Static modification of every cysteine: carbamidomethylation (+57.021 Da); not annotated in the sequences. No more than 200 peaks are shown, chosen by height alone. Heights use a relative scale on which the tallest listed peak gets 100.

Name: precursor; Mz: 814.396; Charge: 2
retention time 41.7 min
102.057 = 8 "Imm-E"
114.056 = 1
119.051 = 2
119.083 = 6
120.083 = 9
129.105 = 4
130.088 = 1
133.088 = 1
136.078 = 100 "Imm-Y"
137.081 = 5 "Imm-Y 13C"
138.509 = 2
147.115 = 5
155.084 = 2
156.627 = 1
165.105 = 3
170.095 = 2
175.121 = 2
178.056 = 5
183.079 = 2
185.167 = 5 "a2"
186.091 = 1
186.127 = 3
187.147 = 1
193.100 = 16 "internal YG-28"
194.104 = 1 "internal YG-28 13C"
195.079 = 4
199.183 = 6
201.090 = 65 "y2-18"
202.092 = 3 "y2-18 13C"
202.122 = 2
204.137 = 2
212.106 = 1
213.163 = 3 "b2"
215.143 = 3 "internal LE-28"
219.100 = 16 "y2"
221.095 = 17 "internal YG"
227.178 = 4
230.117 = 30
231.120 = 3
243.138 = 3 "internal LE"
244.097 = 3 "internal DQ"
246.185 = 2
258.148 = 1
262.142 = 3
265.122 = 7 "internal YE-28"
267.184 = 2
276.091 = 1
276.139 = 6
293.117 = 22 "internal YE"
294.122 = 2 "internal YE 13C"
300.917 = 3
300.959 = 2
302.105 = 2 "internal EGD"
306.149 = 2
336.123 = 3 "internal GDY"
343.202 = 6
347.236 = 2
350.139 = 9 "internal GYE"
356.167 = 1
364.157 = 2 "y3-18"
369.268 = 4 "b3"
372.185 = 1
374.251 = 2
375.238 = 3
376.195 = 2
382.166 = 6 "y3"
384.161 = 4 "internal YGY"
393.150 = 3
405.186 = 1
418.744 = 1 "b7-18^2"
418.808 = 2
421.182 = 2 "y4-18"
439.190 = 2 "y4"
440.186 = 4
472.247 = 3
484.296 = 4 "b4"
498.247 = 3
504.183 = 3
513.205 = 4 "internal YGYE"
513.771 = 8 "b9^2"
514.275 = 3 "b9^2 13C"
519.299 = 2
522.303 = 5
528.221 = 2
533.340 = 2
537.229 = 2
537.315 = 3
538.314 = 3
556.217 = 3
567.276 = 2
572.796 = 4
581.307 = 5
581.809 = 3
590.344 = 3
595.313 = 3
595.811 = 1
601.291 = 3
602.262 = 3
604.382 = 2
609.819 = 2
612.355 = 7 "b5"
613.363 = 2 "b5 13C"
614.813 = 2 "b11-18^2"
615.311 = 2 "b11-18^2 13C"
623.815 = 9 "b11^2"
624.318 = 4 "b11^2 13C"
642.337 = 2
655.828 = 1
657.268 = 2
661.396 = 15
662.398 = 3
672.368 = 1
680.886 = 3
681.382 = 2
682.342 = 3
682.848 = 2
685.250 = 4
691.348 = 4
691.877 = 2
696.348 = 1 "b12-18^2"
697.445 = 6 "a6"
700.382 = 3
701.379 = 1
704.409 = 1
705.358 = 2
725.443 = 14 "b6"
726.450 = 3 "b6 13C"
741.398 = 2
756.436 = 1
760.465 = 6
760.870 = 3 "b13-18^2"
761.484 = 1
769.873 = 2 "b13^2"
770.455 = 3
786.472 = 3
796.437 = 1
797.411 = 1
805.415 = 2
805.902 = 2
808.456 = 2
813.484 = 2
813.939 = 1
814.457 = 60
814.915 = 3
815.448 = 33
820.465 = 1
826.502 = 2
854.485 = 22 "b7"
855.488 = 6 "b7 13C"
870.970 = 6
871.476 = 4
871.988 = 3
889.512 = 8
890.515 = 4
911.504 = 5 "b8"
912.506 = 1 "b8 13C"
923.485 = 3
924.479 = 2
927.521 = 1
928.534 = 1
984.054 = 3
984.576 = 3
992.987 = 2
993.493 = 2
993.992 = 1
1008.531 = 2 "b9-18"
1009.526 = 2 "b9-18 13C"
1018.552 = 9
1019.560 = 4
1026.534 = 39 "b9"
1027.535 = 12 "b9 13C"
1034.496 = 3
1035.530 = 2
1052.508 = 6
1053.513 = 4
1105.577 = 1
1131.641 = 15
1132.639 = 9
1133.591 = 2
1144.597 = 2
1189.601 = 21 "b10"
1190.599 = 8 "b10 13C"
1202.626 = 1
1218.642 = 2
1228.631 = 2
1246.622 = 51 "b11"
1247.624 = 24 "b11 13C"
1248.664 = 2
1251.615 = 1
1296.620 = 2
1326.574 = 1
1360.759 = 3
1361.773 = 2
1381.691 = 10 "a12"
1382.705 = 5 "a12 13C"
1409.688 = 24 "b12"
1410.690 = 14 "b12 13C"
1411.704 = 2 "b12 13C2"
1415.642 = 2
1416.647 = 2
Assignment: IVRDQLEGDYGYEA
Conf.: near certain
Other candidates: none
Modified residues: none; Molecular formula: C71H106N18O26; Theoretical neutral mass: 1626.7526 Da; Matched intensity: 55%; Cleavages seen: 12 of 13; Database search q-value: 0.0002; Taxon: Carnobacterium maltaromaticum; Observed mass: 1626.777 Da

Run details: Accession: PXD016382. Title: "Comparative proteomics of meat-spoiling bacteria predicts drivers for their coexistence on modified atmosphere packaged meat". The sample: material: bacterial cells; medium: meat simulation medium; time: exponential growth phase. The peptides come from proteins digested with trypsin. Setup: Q Exactive HF-X, HCD.